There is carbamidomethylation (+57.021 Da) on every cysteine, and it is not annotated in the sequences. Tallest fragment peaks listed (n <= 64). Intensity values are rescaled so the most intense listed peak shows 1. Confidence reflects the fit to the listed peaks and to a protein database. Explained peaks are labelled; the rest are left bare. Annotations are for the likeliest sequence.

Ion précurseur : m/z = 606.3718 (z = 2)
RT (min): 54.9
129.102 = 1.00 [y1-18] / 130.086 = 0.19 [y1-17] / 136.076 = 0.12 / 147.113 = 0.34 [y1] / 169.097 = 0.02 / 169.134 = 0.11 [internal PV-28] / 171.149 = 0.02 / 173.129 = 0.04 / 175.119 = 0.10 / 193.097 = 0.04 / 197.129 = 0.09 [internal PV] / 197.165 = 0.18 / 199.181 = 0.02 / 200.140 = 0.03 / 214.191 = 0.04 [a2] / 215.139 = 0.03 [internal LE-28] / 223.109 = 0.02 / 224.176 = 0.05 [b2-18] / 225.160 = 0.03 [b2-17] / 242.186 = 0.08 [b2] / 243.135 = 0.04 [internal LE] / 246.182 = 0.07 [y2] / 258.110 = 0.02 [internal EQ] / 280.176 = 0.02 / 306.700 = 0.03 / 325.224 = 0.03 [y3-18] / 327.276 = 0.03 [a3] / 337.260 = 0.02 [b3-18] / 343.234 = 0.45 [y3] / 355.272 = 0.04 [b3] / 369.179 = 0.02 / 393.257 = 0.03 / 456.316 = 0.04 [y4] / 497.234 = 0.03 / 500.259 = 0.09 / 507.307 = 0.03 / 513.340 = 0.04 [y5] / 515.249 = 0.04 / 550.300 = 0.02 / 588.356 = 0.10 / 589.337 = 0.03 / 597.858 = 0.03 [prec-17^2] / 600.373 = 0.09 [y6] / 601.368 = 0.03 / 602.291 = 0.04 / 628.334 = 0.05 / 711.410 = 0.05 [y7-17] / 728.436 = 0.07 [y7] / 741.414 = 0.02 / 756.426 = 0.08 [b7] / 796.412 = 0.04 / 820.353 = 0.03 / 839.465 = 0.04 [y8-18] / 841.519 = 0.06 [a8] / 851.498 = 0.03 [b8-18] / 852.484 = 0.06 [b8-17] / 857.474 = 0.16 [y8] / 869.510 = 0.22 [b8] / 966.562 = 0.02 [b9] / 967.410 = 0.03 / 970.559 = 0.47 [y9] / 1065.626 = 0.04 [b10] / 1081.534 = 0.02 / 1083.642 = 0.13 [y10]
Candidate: KILEQSGLPVK
How sure: high
Chemical formula: C55H98N14O16
Error: +0.4 ppm
Matched intensity: 77%
Cleavages seen: 10 of 10
Species: Bombyx mori
Precursor neutral mass: 1210.729 Da

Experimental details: The sample analysed here came from Bombyx mori. Recorded for this sample: material: whole animal; time: egg, freshly laid (white); stage: egg. Proteolytic enzyme: trypsin. Instrument used: Orbitrap Exploris 480. Fragmentation used: HCD.